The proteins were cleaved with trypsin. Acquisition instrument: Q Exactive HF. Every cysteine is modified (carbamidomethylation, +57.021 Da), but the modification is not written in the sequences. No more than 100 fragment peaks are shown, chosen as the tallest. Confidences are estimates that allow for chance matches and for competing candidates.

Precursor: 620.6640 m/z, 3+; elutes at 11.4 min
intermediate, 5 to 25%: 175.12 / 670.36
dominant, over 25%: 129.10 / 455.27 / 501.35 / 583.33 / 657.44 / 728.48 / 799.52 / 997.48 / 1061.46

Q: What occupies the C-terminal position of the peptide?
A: Arginine (R).

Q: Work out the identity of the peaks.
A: y1 at 175.12 | y4 at 501.35 | y6 at 657.44 | y7 at 728.48 | y8 at 799.52 | b4 at 455.27 | b5 at 583.33 | b6 at 670.36 | b9 at 1061.46

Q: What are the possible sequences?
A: RGQIQSM(+15.99)EDAAGVKVVR, confident

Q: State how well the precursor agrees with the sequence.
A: Using the theoretical m/z of 620.6634, one obtains an error of +1.0 ppm.

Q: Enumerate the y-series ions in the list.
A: y1, y4, y6, y7 and y8.